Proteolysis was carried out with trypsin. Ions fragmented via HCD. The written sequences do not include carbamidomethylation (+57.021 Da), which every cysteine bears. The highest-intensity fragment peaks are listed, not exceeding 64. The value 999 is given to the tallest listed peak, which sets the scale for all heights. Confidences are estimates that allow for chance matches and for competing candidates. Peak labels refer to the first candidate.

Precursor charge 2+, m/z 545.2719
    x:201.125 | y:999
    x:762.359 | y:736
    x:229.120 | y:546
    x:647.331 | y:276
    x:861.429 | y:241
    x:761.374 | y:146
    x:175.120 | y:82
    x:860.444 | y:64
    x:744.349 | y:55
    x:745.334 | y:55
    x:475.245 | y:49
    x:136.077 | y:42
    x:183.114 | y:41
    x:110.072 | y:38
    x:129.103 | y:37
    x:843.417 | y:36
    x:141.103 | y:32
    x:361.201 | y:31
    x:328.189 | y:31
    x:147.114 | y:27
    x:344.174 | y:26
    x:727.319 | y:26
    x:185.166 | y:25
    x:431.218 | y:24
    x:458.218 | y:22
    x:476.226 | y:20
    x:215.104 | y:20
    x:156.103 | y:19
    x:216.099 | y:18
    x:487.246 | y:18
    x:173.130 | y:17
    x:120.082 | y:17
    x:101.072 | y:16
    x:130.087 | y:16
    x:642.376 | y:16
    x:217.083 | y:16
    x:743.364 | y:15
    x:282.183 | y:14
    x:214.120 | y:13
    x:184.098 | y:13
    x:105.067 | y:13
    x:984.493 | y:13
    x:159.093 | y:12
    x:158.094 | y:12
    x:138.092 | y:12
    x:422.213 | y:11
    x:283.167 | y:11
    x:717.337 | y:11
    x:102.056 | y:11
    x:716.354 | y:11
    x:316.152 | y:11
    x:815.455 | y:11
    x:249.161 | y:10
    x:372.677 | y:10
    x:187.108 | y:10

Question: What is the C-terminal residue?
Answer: Arginine, written R.

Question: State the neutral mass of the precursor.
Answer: In daltons, 1088.529, from (m/z − 1.00728) × 2.

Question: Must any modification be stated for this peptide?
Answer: Yes, namely deamidation on N4.

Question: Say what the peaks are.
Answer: 201.13 a2+ | 762.36 y6+ | 229.12 b2+ | 647.33 y5+ | 861.43 y7+ | 175.12 y1+ | 744.35 y6-H2O+ | 745.33 y6-NH3+ | 475.25 y3+ | 843.42 y7-H2O+ | 361.20 y2+ | 328.19 b3+ | 344.17 y2-NH3+ | 431.22 y7++ | 458.22 y3-NH3+ | 215.10 int. VN(deam) | 217.08 int. N(deam)T | 159.09 W immonium | 158.09 y1-NH3+ | 422.21 y7-H2O++ | 316.15 int. VN(deam)T | 372.68 y6-H2O++ | 187.11 int. VN(deam)-CO

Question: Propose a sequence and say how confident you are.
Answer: DLVN(deam)TANWR
Estimated confidence: high
Also possible: none close

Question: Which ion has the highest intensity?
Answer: m/z 201.125 is labelled a2+, which refers to the first 2 residues (DL), charge 1+, minus CO.